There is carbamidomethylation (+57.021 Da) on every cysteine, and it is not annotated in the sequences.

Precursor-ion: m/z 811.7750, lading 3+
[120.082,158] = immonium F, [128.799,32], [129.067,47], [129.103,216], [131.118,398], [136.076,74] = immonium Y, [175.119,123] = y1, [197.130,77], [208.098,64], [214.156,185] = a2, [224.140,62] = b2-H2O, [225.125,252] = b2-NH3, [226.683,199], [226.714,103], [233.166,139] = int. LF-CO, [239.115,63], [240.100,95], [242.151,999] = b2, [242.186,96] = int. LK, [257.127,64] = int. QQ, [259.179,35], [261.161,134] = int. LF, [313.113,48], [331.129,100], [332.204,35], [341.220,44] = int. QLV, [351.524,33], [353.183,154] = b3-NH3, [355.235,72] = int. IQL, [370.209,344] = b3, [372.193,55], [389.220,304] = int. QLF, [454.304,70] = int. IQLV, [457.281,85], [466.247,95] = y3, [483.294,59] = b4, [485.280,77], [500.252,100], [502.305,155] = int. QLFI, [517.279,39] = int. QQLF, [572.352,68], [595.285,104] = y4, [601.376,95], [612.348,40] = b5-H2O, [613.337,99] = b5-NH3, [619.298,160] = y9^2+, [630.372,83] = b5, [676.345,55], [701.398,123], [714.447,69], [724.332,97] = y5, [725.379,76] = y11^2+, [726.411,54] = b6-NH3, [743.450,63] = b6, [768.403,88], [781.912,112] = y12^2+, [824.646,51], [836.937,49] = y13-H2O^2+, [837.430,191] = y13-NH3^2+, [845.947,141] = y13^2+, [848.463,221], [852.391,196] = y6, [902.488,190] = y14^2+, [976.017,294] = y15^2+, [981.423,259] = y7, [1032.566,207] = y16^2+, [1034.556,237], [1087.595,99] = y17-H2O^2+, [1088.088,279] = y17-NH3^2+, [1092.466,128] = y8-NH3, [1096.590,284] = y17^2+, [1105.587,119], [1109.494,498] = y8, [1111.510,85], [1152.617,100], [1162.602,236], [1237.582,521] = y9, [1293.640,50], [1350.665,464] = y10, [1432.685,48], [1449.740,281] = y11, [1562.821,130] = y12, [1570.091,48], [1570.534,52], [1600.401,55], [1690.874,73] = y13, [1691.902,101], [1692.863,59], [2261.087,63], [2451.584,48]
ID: LQQLFIQLVLKQEQEEYQR [99%]
PTMs: none | Cleavages seen: 16 of 18 | Species: Homo sapiens | Observed mass: 2432.303 Da | Order not fixed by the main ion series: L1-Q2, Y17-Q18

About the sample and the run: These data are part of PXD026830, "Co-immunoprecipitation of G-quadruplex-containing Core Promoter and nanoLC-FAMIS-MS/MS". Taxon: Homo sapiens. Recorded for this sample: strain: HEK293T; material: nuclear extract; extract: pull-down with biotinylated G4-containing core promoter DNA; treatment: TMPyP4; dose: 20 µM. The protease used was trypsin. These are HCD spectra acquired on Orbitrap Exploris 480.